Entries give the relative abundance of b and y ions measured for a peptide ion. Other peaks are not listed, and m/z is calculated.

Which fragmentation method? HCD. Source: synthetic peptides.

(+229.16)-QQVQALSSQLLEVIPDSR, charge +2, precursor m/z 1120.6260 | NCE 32
175.119 7 y1+
262.151 100 y2+
358.229 22 b1+
377.178 2 y3+
474.231 47 y4+
486.287 29 b2+
585.356 26 b3+
587.315 18 y5+
686.383 14 y6+
713.414 28 b4+
784.451 22 b5+
815.426 9 y7+
897.536 25 b6+
928.510 7 y8+
984.568 9 b7+
1041.594 4 y9+
1071.600 3 b8+
1169.652 3 y10+
1199.658 7 b9+
1256.684 5 y11+
1312.742 8 b10+
1343.717 12 y12+
1425.826 6 b11+
1456.801 5 y13+
1527.838 5 y14+
1554.869 5 b12+
1653.937 3 b13+
1655.896 5 y15+
1754.965 1 y16+
1767.021 4 b14+

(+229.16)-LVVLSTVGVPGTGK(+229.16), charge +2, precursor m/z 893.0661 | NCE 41
343.254 73 b1+
376.276 10 y1+
433.297 15 y2+
442.323 80 b2+
534.345 7 y3+
541.391 56 b3+
591.366 7 y4+
654.475 26 b4+
688.419 100 y5+
741.507 15 b5+
787.488 4 y6+
842.555 7 b6+
844.509 9 y7+
941.623 3 b7+
943.577 3 y8+
998.645 12 b8+
1044.625 2 y9+
1097.713 2 b9+
1131.657 3 y10+
1244.741 1 y11+

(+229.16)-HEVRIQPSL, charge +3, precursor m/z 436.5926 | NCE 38
110.071 3 imm. H
132.102 15 y1+
184.118 7 b1++
219.134 3 y2+
248.639 5 b2++
298.174 2 b3++
316.187 6 y3+
367.229 18 b1+
376.224 59 b4++
432.766 21 b5++
496.272 22 b2+
496.796 100 b6++
545.322 4 b7++
588.838 6 b8++
595.340 5 b3+

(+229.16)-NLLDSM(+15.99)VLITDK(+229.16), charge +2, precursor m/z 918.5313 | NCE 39
344.213 64 b1+
376.276 100 y1+
457.297 48 b2+
491.303 20 y2+
570.381 29 b3+
592.350 36 y3+
685.408 65 b4+
705.434 19 y4+
772.440 20 b5+
818.518 17 y5+
917.587 8 y6+
919.476 6 b6+
1018.544 4 b7+
1131.628 3 b8+
1244.712 1 b9+

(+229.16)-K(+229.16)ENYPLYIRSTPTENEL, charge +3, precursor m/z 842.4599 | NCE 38
132.102 14 y1+
261.145 2 y2+
294.218 11 b1++
358.739 42 b2++
415.760 100 b3++
497.292 67 b4++
545.818 25 b5++
587.428 14 b1+
602.361 51 b6++
683.892 40 b7++
702.330 7 y6+
716.471 10 b2+
740.434 16 b8++
818.485 8 b9++
830.514 21 b3+
862.001 2 b10++
912.525 6 b11++
961.051 2 b12++
993.577 14 b4+
1011.575 6 b13++
1046.511 6 y9+
1076.096 16 b14++
1133.118 18 b15++
1159.595 6 y10+
1203.714 4 b6+
1322.659 7 y11+
1366.777 2 b7+
1435.743 4 y12+
1532.796 14 y13+

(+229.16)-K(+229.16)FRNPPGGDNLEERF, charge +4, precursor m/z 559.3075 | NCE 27
166.086 6 y1+
322.187 12 y2+
335.552 47 b4+++
347.182 12 y5++
367.903 6 b5+++
400.254 12 b6+++
419.261 6 b7+++
451.230 65 y3+
476.610 100 b9+++
502.824 24 b4++
514.624 94 b10+++
552.319 59 b11+++
580.273 100 y4+
595.333 71 b12+++
615.791 18 y11++
628.387 12 b7++
638.348 18 b13+++
656.898 6 b8++
693.357 53 y5+
714.412 35 b9++
771.433 76 b10++
807.400 18 y6+
827.975 6 b11++
1230.575 6 y11+